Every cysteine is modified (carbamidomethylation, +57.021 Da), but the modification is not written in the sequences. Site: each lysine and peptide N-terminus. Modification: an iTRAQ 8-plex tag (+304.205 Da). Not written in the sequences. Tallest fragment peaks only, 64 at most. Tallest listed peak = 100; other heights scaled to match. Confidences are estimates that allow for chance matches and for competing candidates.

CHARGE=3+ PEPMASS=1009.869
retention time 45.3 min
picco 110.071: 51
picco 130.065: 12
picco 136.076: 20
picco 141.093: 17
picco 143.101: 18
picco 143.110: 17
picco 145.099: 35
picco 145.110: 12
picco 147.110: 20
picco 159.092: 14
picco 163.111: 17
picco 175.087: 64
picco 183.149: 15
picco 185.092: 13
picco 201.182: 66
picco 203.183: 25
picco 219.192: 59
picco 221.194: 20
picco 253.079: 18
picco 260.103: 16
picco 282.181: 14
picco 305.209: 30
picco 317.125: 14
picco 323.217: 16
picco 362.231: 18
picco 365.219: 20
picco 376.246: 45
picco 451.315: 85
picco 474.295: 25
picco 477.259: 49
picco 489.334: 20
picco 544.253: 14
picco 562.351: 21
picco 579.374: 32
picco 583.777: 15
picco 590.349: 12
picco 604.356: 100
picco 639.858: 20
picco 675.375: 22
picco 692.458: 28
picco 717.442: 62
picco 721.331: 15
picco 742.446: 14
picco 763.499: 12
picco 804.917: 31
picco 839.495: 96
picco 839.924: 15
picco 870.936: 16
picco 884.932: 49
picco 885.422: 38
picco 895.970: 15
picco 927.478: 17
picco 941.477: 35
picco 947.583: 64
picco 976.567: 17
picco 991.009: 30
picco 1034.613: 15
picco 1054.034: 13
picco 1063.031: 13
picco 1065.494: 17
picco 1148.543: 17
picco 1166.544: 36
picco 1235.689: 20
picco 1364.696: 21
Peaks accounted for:
  110.07 immonium H
  136.08 immonium Y
  282.18 int. PIA
  305.21 whole tag
  362.23 b1
  451.32 y1
  477.26 b2
  721.33 b4
  742.45 y4
  839.50 y5
  976.57 y6
  1065.49 b8
  1148.54 b9-H2O
  1166.54 b9
  1235.69 y8-NH3
What it could be:
* GN(deam)EDSASVTPIATINLYHPGAYK [0.90]
Modified residues: deamidation on N2
Molecular formula: C121[13C]14H211N33[15N]2O43
Calculated monoisotopic mass: 3026.5810 Da
Bonds covered: 9 of 22
Source protein: Translocon-associated protein subunit delta (C7M84_000227, A0A3R7PYH8)
Stretches of unproven order: E3-D4, S5-V8, P10-Y17, G20-Y22

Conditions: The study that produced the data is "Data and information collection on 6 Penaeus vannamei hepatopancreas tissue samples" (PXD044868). The sample originates from Penaeus vannamei. Recorded for this sample: material: hepatopancreas; treatment: white spot syndrome virus infection; time: 12 h post infection. The enzyme used for digestion was trypsin. Spectrometer: Q Exactive HF.